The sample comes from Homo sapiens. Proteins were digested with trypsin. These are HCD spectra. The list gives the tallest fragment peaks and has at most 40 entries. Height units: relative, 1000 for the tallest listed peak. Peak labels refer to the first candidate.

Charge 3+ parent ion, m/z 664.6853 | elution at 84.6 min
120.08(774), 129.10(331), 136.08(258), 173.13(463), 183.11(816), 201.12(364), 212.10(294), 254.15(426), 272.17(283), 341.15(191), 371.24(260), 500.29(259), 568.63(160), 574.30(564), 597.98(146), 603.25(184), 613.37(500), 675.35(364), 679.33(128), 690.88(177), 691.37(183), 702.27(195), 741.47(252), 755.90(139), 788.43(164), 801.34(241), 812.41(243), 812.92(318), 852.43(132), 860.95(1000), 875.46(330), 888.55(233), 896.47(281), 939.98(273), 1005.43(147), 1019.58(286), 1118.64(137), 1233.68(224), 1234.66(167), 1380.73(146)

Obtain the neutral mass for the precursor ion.
1991.034 Da, from (m/z − 1.00728) × 3.

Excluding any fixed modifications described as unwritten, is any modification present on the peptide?
No.

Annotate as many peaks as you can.
272.17 is y2; 371.24 is y3; 500.29 is y4; 613.37 is y5; 741.47 is y6; 888.55 is y7; 1019.58 is y8; 1118.64 is y9; 1233.68 is y10; 1380.73 is y11; 690.88 is y11²⁺; 812.41 is y13²⁺; 574.30 is y14³⁺; 896.47 is y15²⁺; 597.98 is y15³⁺; 939.98 is y16²⁺; 201.12 is b2; 860.95 is b15²⁺; 183.11 is b2-H2O; 254.15 is b3-H2O; 852.43 is b15-NH3²⁺; 173.13 is a2; 212.10 is internal-PN; 341.15 is internal-PNE; 603.25 is internal-PNEFD; 120.08 is imm F; 691.37 is y11²⁺+i; 812.92 is y13²⁺+i

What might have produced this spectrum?
ISAPNEFDVMFKLEVPR
Est. probability: 99%
Lower-ranked matches: none in contention